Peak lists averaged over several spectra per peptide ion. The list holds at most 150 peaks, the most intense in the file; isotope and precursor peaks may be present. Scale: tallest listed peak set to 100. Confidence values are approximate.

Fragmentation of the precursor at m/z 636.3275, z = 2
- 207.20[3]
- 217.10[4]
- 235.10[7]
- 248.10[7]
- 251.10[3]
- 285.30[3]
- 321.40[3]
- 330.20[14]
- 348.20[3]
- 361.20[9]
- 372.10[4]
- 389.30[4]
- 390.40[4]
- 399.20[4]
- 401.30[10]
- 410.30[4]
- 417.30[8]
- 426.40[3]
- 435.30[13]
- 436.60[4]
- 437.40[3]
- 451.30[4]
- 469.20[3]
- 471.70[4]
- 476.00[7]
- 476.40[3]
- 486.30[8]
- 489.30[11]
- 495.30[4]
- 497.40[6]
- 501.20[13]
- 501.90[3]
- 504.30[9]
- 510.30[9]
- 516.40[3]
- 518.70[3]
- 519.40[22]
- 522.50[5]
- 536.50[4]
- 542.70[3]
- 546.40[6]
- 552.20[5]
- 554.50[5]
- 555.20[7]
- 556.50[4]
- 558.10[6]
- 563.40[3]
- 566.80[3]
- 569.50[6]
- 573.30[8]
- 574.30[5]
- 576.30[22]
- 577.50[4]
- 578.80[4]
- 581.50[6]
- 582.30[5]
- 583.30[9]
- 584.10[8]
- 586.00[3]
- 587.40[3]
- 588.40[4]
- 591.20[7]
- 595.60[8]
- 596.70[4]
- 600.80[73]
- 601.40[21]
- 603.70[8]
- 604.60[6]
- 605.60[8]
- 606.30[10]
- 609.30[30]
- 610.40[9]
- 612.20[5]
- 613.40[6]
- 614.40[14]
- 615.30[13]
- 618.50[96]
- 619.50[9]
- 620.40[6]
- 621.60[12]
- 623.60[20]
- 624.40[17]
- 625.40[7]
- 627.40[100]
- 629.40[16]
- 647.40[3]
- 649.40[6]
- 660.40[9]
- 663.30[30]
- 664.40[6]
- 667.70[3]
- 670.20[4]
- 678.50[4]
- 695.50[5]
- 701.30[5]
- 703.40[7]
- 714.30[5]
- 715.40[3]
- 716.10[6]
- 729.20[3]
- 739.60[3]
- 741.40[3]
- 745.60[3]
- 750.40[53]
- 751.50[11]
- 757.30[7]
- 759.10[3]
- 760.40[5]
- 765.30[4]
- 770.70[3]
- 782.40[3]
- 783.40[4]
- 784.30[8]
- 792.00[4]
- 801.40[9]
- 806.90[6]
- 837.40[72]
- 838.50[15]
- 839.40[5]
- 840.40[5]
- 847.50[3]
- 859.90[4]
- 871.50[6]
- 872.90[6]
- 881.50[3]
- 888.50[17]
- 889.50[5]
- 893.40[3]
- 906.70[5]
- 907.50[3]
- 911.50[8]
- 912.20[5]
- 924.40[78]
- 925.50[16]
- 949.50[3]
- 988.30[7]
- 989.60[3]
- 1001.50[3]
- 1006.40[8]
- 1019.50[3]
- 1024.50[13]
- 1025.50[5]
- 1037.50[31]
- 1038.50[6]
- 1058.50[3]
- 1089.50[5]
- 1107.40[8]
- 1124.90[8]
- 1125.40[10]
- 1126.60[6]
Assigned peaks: {"217.10": "b2-H2O", "235.10": "b2", "248.10": "y2", "330.20": "b3-H2O", "348.20": "b3", "361.20": "y3", "435.30": "b4", "489.30": "y4", "504.30": "b5-H2O", "519.40": "y10++", "576.30": "y5", "591.20": "b6-H2O", "609.30": "b6", "610.40": "b6 iso1", "627.40": "parent-H2O++", "663.30": "y6", "664.40": "y6 iso1", "750.40": "y7", "751.50": "y7 iso1", "765.30": "b8-H2O", "783.40": "b8", "837.40": "y8", "838.50": "y8 iso1", "893.40": "b9-H2O", "924.40": "y9", "925.50": "y9 iso1", "1006.40": "b10-H2O", "1019.50": "y10-H2O", "1024.50": "b10", "1025.50": "b10 iso1", "1037.50": "y10", "1038.50": "y10 iso1", "1125.40": "b11", "1126.60": "b11 iso1"}
Possible sequences:
1. FSLSSSSSQITK | confident
Formula: C54H90N14O21; Bond coverage: 10 of 11; From protein: Vacuolar protein sorting-associated protein 33 (vps33, Q9P7V6); Order not fixed by the main ion series: F1-S2

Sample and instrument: Species sampled: Schizosaccharomyces pombe. Precursors were fragmented using CID. MS2 resolution: low (0.5 m/z tolerance).